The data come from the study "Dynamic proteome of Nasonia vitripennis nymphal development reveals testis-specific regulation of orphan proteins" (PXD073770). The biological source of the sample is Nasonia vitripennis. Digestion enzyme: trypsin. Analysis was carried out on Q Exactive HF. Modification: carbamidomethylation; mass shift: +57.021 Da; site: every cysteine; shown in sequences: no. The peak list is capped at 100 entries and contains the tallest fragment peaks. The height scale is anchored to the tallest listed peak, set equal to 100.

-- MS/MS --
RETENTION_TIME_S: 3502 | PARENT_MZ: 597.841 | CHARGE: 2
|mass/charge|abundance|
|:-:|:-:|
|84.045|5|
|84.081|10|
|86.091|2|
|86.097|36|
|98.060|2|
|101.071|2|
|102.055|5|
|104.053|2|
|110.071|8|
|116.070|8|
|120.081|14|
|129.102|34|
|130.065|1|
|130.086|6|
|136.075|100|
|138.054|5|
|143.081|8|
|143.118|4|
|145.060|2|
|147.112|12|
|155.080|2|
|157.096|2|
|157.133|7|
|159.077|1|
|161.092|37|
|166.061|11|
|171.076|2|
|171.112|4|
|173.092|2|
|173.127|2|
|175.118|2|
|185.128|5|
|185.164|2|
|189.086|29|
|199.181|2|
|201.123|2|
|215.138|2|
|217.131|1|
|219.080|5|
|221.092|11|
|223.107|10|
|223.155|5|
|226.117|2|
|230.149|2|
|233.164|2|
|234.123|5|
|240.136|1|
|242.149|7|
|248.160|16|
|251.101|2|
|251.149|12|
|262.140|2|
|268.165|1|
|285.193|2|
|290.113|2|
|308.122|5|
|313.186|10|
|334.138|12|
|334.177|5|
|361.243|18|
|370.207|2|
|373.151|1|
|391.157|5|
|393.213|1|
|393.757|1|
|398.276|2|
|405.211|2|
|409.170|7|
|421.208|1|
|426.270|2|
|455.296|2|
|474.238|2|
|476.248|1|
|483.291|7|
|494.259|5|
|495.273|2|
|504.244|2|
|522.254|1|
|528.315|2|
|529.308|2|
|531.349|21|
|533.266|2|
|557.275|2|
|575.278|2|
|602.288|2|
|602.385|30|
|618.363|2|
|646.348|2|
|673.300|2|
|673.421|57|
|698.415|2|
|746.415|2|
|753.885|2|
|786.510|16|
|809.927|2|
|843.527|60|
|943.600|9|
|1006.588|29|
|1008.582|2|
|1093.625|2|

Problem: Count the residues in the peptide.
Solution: The peptide has 12 residues.

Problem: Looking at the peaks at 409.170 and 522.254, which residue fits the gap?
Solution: Subtraction gives 113.084, which matches the residue mass of leucine or isoleucine (L/I) (113.084).

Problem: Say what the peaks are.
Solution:
- y1, 147.112
- y2, 248.160
- y3, 361.243
- y5, 531.349
- y6, 602.385
- y7, 673.421
- y8, 786.510
- y8 2+, 393.757
- y9, 843.527
- y10, 1006.588
- y11, 1093.625
- b2, 189.086
- b4, 409.170
- b5, 522.254
- y1-H2O, 129.102
- y1-NH3, 130.086
- y2-H2O, 230.149
- b2-H2O, 171.076
- b3-H2O, 334.138
- b4-H2O, 391.157
- b5-H2O, 504.244
- b6-H2O, 575.278
- a2, 161.092
- a5, 494.259
- AA internal, 143.081
- GL-CO internal, 143.118
- LA-CO internal, 157.133
- GL internal, 171.112
- LA internal, 185.128
- IT internal, 215.138
- YG internal, 221.092
- SY-CO internal, 223.107
- GLA internal, 242.149
- SY internal, 251.101
- SYG-H2O internal, 290.113
- SYG internal, 308.122
- GLAA internal, 313.186
- YGL internal, 334.177
- YGLA internal, 405.211
- SYGL internal, 421.208
- immonium K-NH3, 84.081
- immonium L/I, 86.097
- immonium Y, 136.075

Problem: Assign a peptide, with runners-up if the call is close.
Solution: TSYGLAAGIITK
Match probability: 0.99
Not ruled out: none in contention

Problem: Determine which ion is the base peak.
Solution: The peak at m/z 136.075 comes from immonium Y, that is, the immonium ion of tyrosine.

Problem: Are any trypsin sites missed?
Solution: No site was missed.